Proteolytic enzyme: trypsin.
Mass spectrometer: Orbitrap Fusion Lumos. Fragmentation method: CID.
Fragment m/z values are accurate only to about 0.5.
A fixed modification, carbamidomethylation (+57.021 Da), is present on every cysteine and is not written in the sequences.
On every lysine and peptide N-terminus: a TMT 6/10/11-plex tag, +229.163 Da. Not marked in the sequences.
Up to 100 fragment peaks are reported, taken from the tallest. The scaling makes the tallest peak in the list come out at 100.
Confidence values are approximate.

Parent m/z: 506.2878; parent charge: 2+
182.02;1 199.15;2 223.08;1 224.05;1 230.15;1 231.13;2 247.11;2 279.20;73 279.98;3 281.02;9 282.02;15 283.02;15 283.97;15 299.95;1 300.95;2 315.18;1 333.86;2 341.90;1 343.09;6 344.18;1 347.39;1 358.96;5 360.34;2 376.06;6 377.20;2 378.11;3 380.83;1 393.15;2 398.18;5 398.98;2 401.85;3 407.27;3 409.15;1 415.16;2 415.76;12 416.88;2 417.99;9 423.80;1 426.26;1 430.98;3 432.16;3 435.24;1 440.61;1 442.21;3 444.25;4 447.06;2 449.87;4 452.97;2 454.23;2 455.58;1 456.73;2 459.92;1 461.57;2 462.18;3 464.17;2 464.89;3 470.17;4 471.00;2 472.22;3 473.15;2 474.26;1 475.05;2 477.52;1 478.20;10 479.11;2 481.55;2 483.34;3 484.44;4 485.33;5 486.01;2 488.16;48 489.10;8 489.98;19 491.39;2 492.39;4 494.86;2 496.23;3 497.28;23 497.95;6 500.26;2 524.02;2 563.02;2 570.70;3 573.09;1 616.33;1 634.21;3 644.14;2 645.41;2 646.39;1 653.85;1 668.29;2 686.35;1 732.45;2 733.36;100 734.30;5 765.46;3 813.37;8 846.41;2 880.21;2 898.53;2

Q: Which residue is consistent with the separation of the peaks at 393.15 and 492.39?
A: The distance between the peaks is 99.24, which fits the residue mass of valine (V), 99.07.

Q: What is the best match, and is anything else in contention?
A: {"YVAAVPY": "95%"}

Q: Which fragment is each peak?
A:
b5+ 733.36
y2+ 279.20
prec-H2O++ 497.28
b5+ isotope 734.30
b2+ 492.39
y3+ 378.11
b1+ 393.15

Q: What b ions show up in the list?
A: b1, b2 and b5.

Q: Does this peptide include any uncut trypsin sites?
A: The peptide contains none.

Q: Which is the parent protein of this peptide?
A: 7-dehydrocholesterol reductase (Dhcr7, Q9Z2Z8), residues 458 to 464.